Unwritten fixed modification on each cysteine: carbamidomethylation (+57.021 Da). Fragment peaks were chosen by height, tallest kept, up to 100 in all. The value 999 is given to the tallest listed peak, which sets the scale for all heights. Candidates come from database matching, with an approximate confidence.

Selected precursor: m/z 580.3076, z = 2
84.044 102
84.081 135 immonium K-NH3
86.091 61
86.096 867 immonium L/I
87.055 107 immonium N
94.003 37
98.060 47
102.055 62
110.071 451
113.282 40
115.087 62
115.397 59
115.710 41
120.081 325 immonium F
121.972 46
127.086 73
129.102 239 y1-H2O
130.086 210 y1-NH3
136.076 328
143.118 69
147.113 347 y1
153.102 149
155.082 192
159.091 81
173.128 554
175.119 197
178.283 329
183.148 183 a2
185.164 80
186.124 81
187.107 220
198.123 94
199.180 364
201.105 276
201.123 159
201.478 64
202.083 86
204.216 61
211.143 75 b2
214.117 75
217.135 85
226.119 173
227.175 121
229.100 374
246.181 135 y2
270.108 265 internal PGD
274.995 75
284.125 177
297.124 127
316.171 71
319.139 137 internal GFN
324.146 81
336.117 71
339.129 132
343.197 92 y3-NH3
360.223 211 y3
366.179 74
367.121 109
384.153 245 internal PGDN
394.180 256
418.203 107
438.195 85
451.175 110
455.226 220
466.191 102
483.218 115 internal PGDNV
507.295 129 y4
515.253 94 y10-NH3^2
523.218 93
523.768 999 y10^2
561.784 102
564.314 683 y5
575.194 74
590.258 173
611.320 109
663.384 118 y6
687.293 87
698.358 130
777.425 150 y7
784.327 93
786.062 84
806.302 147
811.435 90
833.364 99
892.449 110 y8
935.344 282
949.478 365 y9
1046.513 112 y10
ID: LPGDNVGFNVK (0.99)
Modifications: none; Error: -2.3 ppm; Cleavages seen: 10 of 10; Neutral mass: 1158.601 Da; Specificity: one end was not made by the enzyme; Order not fixed by the main ion series: none

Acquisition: Species: Homo sapiens. Conditioned media from leader and follower cultures; label-free LC-MS/MS proteomics on Orbitrap Fusion Lumos, searched against human UniProtKB/Swiss-Prot. Sample conditions: material: conditioned medium; strain: leader subpopulation. The protease used was trypsin. Mass spectrometer Thermo Orbitrap Fusion Lumos Tribrid, fragmentation HCD.